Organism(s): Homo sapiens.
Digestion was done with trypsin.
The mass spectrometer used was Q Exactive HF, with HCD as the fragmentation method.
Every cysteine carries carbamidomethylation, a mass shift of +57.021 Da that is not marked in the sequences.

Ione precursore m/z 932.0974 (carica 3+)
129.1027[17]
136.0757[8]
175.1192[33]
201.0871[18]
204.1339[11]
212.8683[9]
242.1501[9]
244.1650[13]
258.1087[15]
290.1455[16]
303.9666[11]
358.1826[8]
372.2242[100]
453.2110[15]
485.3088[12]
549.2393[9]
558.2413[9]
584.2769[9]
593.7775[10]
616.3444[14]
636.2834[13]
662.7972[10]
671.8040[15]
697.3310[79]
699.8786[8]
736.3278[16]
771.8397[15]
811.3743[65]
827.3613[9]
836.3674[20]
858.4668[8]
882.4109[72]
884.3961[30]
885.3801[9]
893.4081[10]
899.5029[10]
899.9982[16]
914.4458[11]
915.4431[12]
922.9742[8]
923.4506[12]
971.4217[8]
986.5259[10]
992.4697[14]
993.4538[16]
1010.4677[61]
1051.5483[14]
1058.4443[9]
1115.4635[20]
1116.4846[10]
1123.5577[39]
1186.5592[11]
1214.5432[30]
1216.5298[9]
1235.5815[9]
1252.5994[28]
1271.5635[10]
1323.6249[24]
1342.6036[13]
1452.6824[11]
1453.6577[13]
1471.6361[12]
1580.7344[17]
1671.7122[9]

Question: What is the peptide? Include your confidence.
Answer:
  GSGRPEGGADSSGVGAEAELQANPFYDR | 99%

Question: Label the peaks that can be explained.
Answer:
immonium Y 136.0757
y1 175.1192
AE internal 201.0871
LQ internal 242.1501
GAE internal 258.1087
y2 290.1455
b4 358.1826
y3 453.2110
b13-H2O^2 549.2393
b13^2 558.2413
b6 584.2769
b15^2 636.2834
b16-H2O^2 662.7972
b16^2 671.8040
y5 697.3310
b17^2 736.3278
b18^2 771.8397
y6 811.3743
b19-H2O^2 827.3613
b19^2 836.3674
y7 882.4109
b10 884.3961
b11 971.4217
b22^2 992.4697
y8-NH3 993.4538
y8 1010.4677
b12 1058.4443
b13 1115.4635
y9 1123.5577
b14 1214.5432
y10-NH3 1235.5815
y10 1252.5994
b15 1271.5635
y11 1323.6249
b16 1342.6036
y12 1452.6824
b17-H2O 1453.6577
b17 1471.6361
y14 1580.7344
b19 1671.7122

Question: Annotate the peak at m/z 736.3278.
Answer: Peak m/z 736.3278 -> b17^2: the first 17 residues (GSGRPEGGADSSGVGAE), charge 2+.